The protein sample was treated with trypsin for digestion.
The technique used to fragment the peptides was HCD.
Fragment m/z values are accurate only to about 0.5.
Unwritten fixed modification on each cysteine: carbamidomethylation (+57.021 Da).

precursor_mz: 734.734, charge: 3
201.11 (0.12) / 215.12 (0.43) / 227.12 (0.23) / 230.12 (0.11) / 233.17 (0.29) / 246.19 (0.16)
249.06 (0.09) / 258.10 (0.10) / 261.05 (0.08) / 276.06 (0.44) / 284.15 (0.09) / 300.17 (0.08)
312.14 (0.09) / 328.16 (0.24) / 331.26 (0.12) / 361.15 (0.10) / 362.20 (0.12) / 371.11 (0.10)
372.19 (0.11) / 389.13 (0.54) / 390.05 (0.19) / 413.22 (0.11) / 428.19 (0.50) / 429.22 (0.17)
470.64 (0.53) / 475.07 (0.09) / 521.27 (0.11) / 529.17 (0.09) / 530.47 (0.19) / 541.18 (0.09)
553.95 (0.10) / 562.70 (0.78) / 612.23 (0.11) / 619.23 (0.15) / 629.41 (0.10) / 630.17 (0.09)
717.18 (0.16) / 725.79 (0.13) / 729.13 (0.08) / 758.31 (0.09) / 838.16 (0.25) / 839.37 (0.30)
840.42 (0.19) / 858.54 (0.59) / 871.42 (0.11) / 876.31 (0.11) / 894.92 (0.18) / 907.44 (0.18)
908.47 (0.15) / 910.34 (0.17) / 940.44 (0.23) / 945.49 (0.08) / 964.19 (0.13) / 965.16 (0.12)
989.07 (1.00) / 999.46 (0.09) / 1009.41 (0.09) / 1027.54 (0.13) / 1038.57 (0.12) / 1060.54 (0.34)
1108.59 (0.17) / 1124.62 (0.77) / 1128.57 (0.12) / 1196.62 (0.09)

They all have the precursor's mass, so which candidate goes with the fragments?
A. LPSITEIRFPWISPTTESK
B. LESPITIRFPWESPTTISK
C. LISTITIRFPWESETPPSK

Chosen: C (LISTITIRFPWESETPPSK). How many b and y ions match? 3 for A, 2 for B and 12 for C.

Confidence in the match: 0.99
Peak labels: b10-H2O = 1124.62 | y4 = 428.19 | y4^2 = 215.12 | y9 = 1060.54 | y14^2 = 838.16 | b2 = 227.12 | y15^2 = 894.92 | y4 13C = 429.22 | y3 = 331.26 | b6 = 629.41 | y5 = 529.17 | y16^2 = 945.49